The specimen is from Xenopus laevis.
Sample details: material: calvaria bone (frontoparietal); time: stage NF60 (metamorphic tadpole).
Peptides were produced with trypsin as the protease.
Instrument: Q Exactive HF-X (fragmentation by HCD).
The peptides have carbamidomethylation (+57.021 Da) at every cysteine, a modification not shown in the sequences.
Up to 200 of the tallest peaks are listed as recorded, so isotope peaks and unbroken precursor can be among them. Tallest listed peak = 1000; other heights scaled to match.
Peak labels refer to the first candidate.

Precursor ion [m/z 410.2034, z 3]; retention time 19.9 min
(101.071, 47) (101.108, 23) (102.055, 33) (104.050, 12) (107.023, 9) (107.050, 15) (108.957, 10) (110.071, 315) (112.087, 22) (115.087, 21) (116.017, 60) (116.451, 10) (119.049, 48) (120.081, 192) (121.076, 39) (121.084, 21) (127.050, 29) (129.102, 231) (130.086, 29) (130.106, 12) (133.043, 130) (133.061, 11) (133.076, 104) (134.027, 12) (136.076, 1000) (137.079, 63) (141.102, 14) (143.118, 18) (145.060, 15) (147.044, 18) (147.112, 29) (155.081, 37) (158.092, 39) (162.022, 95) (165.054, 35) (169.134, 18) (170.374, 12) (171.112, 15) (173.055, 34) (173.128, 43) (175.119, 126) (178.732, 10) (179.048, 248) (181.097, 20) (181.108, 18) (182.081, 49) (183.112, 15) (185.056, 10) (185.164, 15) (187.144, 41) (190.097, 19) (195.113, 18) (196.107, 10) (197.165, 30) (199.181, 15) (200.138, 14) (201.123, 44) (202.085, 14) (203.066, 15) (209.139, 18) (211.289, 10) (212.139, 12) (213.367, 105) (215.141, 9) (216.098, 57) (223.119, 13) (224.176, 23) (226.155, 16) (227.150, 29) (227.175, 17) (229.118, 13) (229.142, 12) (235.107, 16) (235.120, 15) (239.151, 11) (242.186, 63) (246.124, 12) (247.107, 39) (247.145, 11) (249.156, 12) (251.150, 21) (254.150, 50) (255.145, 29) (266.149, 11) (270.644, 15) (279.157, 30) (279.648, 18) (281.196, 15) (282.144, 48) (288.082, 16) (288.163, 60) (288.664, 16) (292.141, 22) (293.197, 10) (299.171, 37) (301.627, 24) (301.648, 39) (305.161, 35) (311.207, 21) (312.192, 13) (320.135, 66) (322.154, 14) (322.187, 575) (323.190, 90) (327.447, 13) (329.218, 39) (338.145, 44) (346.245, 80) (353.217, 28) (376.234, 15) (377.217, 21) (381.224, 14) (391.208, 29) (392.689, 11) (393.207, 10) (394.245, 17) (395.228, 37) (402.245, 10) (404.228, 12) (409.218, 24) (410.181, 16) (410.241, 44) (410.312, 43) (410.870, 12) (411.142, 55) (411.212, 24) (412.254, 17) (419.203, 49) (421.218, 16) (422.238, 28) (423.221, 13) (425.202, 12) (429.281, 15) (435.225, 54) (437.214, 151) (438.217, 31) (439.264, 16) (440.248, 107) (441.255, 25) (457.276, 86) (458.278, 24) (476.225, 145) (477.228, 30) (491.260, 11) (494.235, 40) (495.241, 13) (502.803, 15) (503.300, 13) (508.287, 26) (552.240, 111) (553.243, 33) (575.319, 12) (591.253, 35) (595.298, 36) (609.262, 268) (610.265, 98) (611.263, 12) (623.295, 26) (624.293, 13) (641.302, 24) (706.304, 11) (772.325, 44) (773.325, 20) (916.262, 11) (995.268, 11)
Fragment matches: 175.119: y1, 322.187: y2, 437.214: y3, 552.240: y4, 609.262: y5, 772.325: y6, 242.186: b2, 329.218: b3, 457.276: b4, 229.142: b4^2+, 158.092: y1-NH3, 305.161: y2-NH3, 419.203: y3-H2O, 591.253: y5-H2O, 224.176: b2-H2O, 311.207: b3-H2O, 312.192: b3-NH3, 439.264: b4-H2O, 440.248: b4-NH3, 101.108: a1, 429.281: a4, 145.060: int. GD-CO, 173.055: int. GD, 173.128: int. LS-CO, 183.112: int. LS-H2O, 201.123: int. LS, 216.098: int. SQ, 288.082: int. GDD, 101.071: imm Q, 112.087: imm R-NH3, 120.081: imm F, 136.076: imm Y, 121.084: imm F 13C, 137.079: imm Y 13C, 323.190: y2 13C, 438.217: y3 13C, 441.255: b4-NH3 13C, 458.278: b4 13C, 553.243: y4 13C, 610.265: y5 13C, 611.263: y5 13C2, 773.325: y6 13C
First choice: KLSQYGDDFR
Chance of being right: 99%
Modifications: none | Elemental formula: C54H81N15O18 | Calculated monoisotopic mass: 1227.5884 Da | Precursor error: -0.0 ppm | Share of listed intensity explained: 48% | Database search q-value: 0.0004 | Neutral mass: 1227.588 Da | Residues whose order the peaks leave open: K1-L2